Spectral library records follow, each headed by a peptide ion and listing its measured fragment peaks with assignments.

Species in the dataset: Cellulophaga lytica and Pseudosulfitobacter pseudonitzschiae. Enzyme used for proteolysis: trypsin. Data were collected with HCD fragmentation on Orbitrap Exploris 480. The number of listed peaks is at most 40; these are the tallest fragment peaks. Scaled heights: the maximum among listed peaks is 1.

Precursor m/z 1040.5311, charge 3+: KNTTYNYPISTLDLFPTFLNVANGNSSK
pk 120.081 0.194 = immonium F
pk 129.103 0.122 = y1-H2O
pk 136.076 0.138 = immonium Y
pk 328.166 0.108
pk 417.200 0.235 = int. STLD
pk 492.239 0.174 = y5
pk 606.287 0.135 = y6
pk 607.271 0.241
pk 608.296 0.104
pk 627.339 0.386 = int. PISTLD
pk 633.312 0.153 = b11-H2O^2
pk 674.850 0.273 = y13^2
pk 675.347 0.437 = y13^2 M+1
pk 675.839 0.151
pk 677.325 0.302 = y7
pk 678.312 0.281
pk 740.417 0.109
pk 748.379 0.115 = y14^2
pk 748.881 0.151 = y14^2 M+1
pk 756.378 0.192 = b13^2
pk 776.395 0.109 = y8
pk 813.419 0.112
pk 868.401 0.110
pk 885.410 0.475 = b7
pk 890.438 0.260 = y9
pk 891.425 0.226
pk 1003.512 0.143 = y10
pk 1004.513 0.182 = y19-NH3^2
pk 1095.553 0.242 = b9
pk 1096.543 0.203
pk 1151.570 0.136
pk 1182.589 0.117 = b10
pk 1251.643 0.104 = y12
pk 1331.676 0.116 = y13-NH3
pk 1332.667 0.133
pk 1348.692 0.731 = y13
pk 1349.683 1.000
pk 1351.666 0.144
pk 1496.749 0.117
pk 1772.891 0.107
Match confidence: confident, 99%

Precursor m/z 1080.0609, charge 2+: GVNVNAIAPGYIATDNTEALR
pk 186.124 0.041 = int. VN-CO
pk 214.119 0.060 = int. VN
pk 271.141 0.180 = b3
pk 299.172 0.046 = int. NAI
pk 342.220 0.054
pk 359.242 0.033 = y3
pk 370.208 0.089 = b4
pk 399.199 0.091 = int. NVNA
pk 441.246 0.045
pk 467.221 0.050 = b5-NH3
pk 510.268 0.047
pk 512.283 0.035
pk 521.234 0.037
pk 527.295 0.036 = a6
pk 538.262 0.145 = b6-NH3
pk 555.288 0.183 = b6
pk 569.304 0.042
pk 609.302 0.049
pk 623.344 0.082
pk 626.326 0.059
pk 634.322 0.045
pk 640.352 0.058
pk 651.348 0.109 = b7-NH3
pk 668.373 0.114 = b7
pk 694.390 0.051
pk 703.375 0.113 = y6
pk 705.362 0.040
pk 710.859 0.045 = y13^2
pk 722.386 0.093 = b8-NH3
pk 739.411 0.114 = b8
pk 919.447 0.049 = y8
pk 990.486 0.107 = y9
pk 1103.568 0.085 = y10
pk 1323.654 0.068 = y12
pk 1420.711 1.000 = y13
pk 1491.748 0.471 = y14
pk 1604.833 0.125 = y15
pk 1606.802 0.034
pk 1675.877 0.041 = y16
pk 1789.924 0.048 = y17
Match confidence: confident, 99%

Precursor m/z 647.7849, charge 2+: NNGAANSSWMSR
pk 110.071 0.075
pk 120.081 0.070
pk 129.102 0.212
pk 147.113 0.067
pk 175.119 0.126 = y1
pk 184.072 0.181
pk 195.040 0.074
pk 212.067 0.222 = b2-NH3
pk 229.093 0.422 = b2
pk 233.165 0.064
pk 243.109 0.069 = int. NGA
pk 252.062 0.079
pk 262.151 0.159 = y2
pk 269.088 0.152 = b3-NH3
pk 275.125 0.103
pk 286.115 0.283 = b3
pk 295.104 0.076
pk 312.130 0.185
pk 323.098 0.073
pk 340.126 0.116 = b4-NH3
pk 357.151 0.101 = b4
pk 393.194 0.143 = y3
pk 394.137 0.081
pk 579.273 0.175 = y4
pk 638.797 0.106
pk 639.290 0.073
pk 666.304 0.299 = y5
pk 753.335 0.424 = y6
pk 793.336 0.058
pk 811.351 0.056
pk 828.377 0.104
pk 840.897 0.074
pk 850.355 0.119 = y7-NH3
pk 867.378 0.699 = y7
pk 921.392 0.123 = y8-NH3
pk 938.417 1.000 = y8
pk 1009.451 0.332 = y9
pk 1066.473 0.724 = y10
pk 1190.508 0.079
pk 1191.498 0.091
Match confidence: confident, 99%